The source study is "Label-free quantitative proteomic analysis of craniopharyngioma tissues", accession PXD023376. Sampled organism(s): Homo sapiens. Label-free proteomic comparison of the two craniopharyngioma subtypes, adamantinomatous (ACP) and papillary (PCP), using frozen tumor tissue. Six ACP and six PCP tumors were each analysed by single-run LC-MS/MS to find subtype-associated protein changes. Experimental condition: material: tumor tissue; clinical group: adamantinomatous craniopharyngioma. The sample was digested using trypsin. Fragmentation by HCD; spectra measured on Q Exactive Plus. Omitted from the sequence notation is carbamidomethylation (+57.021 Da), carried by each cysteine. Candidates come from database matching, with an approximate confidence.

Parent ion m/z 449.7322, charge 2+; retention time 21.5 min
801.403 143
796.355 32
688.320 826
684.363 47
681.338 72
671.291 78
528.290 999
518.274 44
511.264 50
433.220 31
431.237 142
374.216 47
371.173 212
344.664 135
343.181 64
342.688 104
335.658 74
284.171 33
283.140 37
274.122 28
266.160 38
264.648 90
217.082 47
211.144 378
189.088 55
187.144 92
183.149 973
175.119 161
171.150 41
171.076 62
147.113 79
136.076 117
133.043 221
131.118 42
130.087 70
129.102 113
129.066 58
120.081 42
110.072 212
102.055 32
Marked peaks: 175.119 y1, 374.216 y4, 431.237 y5, 528.290 y6, 264.648 y6(2+), 688.320 y7, 344.664 y7(2+), 801.403 y8, 211.144 b2, 371.173 b3, 511.264 y6-NH3, 671.291 y7-NH3, 183.149 a2, 343.181 a3, 129.066 internal GA, 274.122 internal IC, 283.140 internal PGGA, 133.043 Imm-C(cam)
ID: PICPGGAAR
Confidence in the match: confident, 99%
Lower-ranked matches: none
Mods: only the fixed ones | Elemental formula: C37H63N13O11S | Explained intensity: 76% | Backbone bonds with an ion: 6 of 8 | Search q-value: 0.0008 | Protein: Prolactin (PRL, P01236) | Protein positions: 30-38 | Organism: Homo sapiens | Neutral mass: 897.450 Da